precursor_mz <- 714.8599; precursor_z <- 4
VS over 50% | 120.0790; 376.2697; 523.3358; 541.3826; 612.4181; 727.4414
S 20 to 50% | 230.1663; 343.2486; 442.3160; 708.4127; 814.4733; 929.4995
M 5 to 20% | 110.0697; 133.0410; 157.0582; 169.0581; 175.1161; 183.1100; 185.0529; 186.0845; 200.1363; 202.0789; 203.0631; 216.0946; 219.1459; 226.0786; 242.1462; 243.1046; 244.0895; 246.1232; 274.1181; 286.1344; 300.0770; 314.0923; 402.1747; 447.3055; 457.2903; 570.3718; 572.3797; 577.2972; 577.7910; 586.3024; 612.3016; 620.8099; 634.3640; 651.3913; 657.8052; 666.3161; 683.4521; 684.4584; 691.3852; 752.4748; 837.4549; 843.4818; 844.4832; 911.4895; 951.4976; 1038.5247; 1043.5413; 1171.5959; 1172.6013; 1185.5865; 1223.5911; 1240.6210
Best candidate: [TMT6plex]-IVVADSN[Deamidated]NQC[Carbamidomethyl]IQVFSNEGQFK[TMT6plex] [98%]
Elemental formula: C119[13C]8H200N30[15N]2O40S; Theoretical neutral mass: 2855.4529 Da; Intensity explained: 79%; Backbone bonds with an ion: 17 of 20; Protein: Tripartite motif-containing protein 3 (Trim3, Q9R1R2); Residues: 500-520; Taxon: Mus musculus; Measured neutral mass: 2855.410 Da; Residues whose order the peaks leave open: C10-V13
Matched peaks: 120.0790 [F immonium]; 133.0410 [C(cam) immonium]; 185.0529 [DS-18 internal]; 186.0845 [GQ internal]; 202.0789 [SN internal]; 203.0631 [DS internal]; 216.0946 [NE-28 internal]; 226.0786 [NE-18 internal]; 230.1663 [tag ion]; 242.1462 [IQ internal]; 243.1046 [NQ internal]; 244.0895 [NE internal]; 246.1232 [C[Carbamidomethyl]I-28 internal]; 274.1181 [C[Carbamidomethyl]I internal]; 286.1344 [VAD internal]; 343.2486 [b(1)]; 376.2697 [y(1)]; 402.1747 [QC[Carbamidomethyl]I internal]; 442.3160 [b(2)]; 523.3358 [y(2)]; 541.3826 [b(3)]; 612.4181 [b(4)]; 634.3640 [y(3)-17]; 651.3913 [y(3)]; 691.3852 [y(4)-17]; 708.4127 [y(4)]; 727.4414 [b(5)]; 814.4733 [b(6)]; 837.4549 [y(5)]; 911.4895 [b(7)-18]; 929.4995 [b(7)]; 951.4976 [y(6)]; 1038.5247 [y(7)]; 1043.5413 [b(8)]; 1171.5959 [b(9)]; 1172.6013 [b(9) 13C]; 1185.5865 [y(8)]

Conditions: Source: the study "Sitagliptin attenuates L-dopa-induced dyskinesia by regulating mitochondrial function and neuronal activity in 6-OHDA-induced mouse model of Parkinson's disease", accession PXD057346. The sample analysed here came from Mus musculus. Sample details: run type: fraction series; material: striatum; mixed conditions: vehicle + L-dopa and sitagliptin + L-dopa; fraction: fraction 01. Proteins were digested with trypsin. Mass spectrometer: Orbitrap Exploris 240. Fragmentation method: HCD.